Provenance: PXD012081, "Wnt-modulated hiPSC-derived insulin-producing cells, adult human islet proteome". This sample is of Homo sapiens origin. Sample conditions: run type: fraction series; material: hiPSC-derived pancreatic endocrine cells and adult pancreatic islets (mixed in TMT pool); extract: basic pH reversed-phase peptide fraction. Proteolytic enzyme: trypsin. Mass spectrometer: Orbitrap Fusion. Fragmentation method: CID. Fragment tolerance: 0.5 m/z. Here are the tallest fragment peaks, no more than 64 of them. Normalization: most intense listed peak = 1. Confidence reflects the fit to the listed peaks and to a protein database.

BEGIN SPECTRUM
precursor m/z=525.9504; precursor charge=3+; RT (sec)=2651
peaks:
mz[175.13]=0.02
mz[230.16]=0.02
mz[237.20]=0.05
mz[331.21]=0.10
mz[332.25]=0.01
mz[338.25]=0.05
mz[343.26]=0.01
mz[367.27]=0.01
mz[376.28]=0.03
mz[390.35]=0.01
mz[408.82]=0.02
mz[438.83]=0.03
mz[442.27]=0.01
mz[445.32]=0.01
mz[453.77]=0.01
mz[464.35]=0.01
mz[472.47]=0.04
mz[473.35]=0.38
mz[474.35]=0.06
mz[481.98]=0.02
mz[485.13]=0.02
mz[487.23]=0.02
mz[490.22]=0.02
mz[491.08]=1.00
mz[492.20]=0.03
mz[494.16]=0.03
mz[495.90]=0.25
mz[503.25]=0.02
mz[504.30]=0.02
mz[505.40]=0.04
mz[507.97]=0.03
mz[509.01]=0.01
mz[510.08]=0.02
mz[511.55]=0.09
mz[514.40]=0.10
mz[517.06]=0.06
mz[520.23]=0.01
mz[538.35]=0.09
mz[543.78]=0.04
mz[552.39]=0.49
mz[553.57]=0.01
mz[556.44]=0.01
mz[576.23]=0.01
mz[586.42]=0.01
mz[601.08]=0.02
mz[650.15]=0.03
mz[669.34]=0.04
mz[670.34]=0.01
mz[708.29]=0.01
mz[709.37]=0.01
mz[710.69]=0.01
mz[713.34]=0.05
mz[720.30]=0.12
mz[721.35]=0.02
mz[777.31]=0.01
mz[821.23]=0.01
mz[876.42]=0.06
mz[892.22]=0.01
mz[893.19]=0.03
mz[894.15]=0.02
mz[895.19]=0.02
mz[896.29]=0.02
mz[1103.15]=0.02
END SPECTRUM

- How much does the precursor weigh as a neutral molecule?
  1574.829 Da, i.e. (m/z − 1.00728) × 3.

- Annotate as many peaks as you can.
  376.28 [y1], 473.35 [y2], 237.20 [y2²⁺], 876.42 [b5], 438.83 [b5²⁺], 495.90 [b6²⁺], 552.39 [b7²⁺], 474.35 [y2 M+1]

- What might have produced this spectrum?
    (tmt)-HSFC(cam)DNLPK(tmt) (prob. 0.99)

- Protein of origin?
  Zinc finger protein 462 (ZNF462, Q96JM2), residues 623 to 631.

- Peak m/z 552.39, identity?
  The ion b7²⁺ gives the peak at m/z 552.39; it corresponds to the first 7 residues (HSFCDNL), charge 2+.

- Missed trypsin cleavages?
  Missed sites: 0.